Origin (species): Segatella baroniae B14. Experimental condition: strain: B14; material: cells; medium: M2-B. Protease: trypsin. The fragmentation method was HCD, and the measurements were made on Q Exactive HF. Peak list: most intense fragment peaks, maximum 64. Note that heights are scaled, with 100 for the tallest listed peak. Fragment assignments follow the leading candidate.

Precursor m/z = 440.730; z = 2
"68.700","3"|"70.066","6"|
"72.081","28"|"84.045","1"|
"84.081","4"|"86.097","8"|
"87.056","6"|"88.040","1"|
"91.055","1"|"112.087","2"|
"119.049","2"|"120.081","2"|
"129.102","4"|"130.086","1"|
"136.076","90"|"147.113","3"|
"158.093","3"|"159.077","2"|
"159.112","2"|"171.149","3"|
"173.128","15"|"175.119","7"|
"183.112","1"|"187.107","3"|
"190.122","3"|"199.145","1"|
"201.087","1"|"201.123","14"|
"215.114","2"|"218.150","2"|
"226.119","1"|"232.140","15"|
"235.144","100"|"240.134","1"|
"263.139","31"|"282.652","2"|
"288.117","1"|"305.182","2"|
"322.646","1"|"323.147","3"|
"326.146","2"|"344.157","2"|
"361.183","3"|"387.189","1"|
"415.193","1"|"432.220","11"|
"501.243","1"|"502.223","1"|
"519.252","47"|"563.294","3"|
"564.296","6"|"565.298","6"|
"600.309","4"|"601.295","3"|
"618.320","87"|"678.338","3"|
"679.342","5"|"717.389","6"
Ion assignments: 175.119 (y1); 232.140 (y2); 361.183 (y3); 432.220 (y4); 519.252 (y5); 618.320 (y6); 717.389 (y7); 263.139 (b2); 158.093 (y1-NH3); 215.114 (y2-NH3); 344.157 (y3-NH3); 415.193 (y4-NH3); 501.243 (y5-H2O); 502.223 (y5-NH3); 600.309 (y6-H2O); 601.295 (y6-NH3); 235.144 (a2); 159.077 (int(SA)); 159.112 (int(VS-CO)); 171.149 (int(VV-CO)); 187.107 (int(VS)); 199.145 (int(VV)); 201.087 (int(AE)); 288.117 (int(SAE)); 387.189 (int(VSAE)); 72.081 (imm. V); 84.045 (imm. E-H2O); 112.087 (imm. R-NH3); 136.076 (imm. Y)
Leading candidate: YVVSAEGR - 99%
Elemental formula: C38H61N11O13 | Bond coverage: 7 of 7 | Protein: Transcriptional regulator, GntR family (PBR_1298, D8DTP7) | Protein positions: 273-280 | Species: Segatella baroniae | Precursor neutral mass: 879.445 Da | Residues the ladder does not order: none